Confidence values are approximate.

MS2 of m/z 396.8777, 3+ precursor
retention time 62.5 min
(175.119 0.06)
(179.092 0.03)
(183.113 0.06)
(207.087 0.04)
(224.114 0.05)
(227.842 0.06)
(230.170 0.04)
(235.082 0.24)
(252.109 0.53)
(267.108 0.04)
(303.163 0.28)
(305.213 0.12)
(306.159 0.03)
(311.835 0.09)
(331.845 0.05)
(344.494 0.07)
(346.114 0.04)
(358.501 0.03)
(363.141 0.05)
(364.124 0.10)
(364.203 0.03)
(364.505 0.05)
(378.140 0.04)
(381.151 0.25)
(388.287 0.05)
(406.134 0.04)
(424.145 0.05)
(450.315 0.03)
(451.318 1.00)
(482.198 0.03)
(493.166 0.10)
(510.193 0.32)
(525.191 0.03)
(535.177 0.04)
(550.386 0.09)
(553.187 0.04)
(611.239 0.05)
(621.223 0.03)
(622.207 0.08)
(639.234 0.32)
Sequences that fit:
1) NHEEEVK(+304.21) (99%)
Modified residues: a TMTpro tag on K7 | Elemental formula: C44[13C]7H82N12[15N]2O18 | Monoisotopic mass: 1187.6107 Da | Matched intensity: 73% | Backbone bonds with an ion: 5 of 6 | Protein match: Keratin, type I cytoskeletal 18 (KRT18, P05783) | Residues: 216-222 | Neutral mass: 1187.611 Da | Order not shown by the fragments: N1-H2
Peak labels: 224.114 [a2], 235.082 [b2-NH3], 252.109 [b2], 267.108 [int HE], 305.213 [cleaved tag], 363.141 [b3-H2O], 364.124 [b3-NH3], 381.151 [b3], 451.318 [y1], 482.198 [a4], 493.166 [b4-NH3], 510.193 [b4], 525.191 [int HEEE], 550.386 [y2], 611.239 [a5], 621.223 [b5-H2O], 622.207 [b5-NH3], 639.234 [b5]

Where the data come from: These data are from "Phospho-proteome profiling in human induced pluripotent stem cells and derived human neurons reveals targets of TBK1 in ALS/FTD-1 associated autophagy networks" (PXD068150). The sample was prepared from Homo sapiens. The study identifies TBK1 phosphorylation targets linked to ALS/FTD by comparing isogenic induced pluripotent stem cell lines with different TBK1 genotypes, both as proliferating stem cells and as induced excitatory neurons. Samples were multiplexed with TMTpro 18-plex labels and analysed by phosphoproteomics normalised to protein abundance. Conditions of this sample: method: TMTpro 18-plex, Orbitrap HCD MS2. Protease for the digest: trypsin. Fragmentation | HCD.